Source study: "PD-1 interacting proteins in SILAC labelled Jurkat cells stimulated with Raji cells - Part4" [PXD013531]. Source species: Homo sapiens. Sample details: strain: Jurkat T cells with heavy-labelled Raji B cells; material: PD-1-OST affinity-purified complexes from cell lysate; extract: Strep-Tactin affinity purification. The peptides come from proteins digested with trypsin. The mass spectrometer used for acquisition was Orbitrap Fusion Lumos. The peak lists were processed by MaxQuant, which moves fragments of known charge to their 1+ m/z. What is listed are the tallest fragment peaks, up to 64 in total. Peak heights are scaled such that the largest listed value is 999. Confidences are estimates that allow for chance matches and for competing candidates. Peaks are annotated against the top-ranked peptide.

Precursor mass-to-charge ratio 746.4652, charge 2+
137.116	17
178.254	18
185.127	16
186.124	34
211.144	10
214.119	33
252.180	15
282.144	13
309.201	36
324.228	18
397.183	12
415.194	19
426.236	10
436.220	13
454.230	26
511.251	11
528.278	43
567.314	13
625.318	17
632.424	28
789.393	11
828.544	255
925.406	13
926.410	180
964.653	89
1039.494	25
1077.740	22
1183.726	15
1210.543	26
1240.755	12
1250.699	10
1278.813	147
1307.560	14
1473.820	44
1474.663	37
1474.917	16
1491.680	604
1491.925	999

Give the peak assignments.
precursor (1491.93), y8 (828.54), y12 (1278.81), y9 (964.65), b5 (528.28), y3 (309.20), a2 (186.12), b2 (214.12), y6 (632.42), y10 (1077.74), b4 (415.19), internal-PLI (324.23), y1-H2O (137.12), b11 (1183.73), y2 (252.18), b4-H2O (397.18), b12 (1240.76), b5-NH3 (511.25)

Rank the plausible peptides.
NVSNLK(+8.01)PVPLIGPK(+8.01), secure

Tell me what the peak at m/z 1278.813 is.
At m/z 1278.813: y12, corresponding to the last 12 residues (SNLKPVPLIGPK), charge 1+.

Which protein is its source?
Saccharopine dehydrogenase-like oxidoreductase (SCCPDH, Q8NBX0), residues 215 to 228.

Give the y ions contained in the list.
y2, y3, y6, y8, y9, y10 and y12.

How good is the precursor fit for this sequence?
The computed m/z is 746.4650; the error is therefore +0.2 ppm.